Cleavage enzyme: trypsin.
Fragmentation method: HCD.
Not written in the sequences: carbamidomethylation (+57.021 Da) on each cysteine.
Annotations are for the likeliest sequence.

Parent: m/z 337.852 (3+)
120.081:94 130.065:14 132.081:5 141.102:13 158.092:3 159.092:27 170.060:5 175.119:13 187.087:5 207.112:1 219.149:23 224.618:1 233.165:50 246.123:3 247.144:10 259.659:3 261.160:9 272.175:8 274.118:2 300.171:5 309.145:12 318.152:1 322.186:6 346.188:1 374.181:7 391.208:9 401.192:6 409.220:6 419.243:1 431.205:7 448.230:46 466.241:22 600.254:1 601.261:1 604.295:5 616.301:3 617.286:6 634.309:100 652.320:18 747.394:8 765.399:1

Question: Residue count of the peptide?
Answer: 8 residues in total.

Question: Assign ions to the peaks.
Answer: 120.081 = immonium F, 158.092 = y1-NH3, 159.092 = immonium W, 175.119 = y1, 219.149 = a2, 224.618 = y4-H2O 2+, 233.165 = int(FL-CO), 247.144 = b2, 261.160 = int(FL), 272.175 = int(LW-CO), 300.171 = int(LW), 318.152 = y5-NH3 2+, 322.186 = y2, 391.208 = y3-H2O, 409.220 = y3, 448.230 = y4-H2O, 466.241 = y4, 634.309 = y5-H2O, 652.320 = y5, 747.394 = y6-H2O, 765.399 = y6

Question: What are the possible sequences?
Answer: VFLWGSFR
Probability correct: 99%

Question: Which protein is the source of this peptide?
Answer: Regulator of chromosome condensation (RCC1, P18754), residues 140 to 147.

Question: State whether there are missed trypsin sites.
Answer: Missed cleavages: none.